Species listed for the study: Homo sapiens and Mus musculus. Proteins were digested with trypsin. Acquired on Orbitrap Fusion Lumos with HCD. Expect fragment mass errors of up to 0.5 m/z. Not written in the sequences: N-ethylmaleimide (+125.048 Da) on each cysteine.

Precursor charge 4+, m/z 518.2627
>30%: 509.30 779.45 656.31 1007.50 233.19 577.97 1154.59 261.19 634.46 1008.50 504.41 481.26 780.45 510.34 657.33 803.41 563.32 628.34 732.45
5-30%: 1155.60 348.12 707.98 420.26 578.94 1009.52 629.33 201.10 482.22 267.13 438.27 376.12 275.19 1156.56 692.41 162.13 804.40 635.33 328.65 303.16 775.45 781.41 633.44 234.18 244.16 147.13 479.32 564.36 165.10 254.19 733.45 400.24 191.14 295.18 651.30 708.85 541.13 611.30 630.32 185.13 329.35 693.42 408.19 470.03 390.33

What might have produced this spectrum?
RPPSAFFLFCSEYRPK, very strong, 99%

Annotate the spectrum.
y1 (147.13), y2 (244.16), b2 (254.19), b6(2+) (328.65), y6(2+) (390.33), y3 (400.24), b4-H2O (420.26), b4 (438.27), y7(2+) (504.41), b5 (509.30), b5+i (510.34), y4 (563.32), y4+i (564.36), y8(2+) (577.97), y9(2+) (634.46), b6 (656.31), b6+i (657.33), y5 (692.41), y5+i (693.42), y10(2+) (707.98), a7 (775.45), y6 (779.45), y6+i (780.45), b7 (803.41), b7+i (804.40), y7 (1007.50), y7+i (1008.50), y8 (1154.59), y8+i (1155.60)

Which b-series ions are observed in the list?
b2, b4, b5, b6 and b7.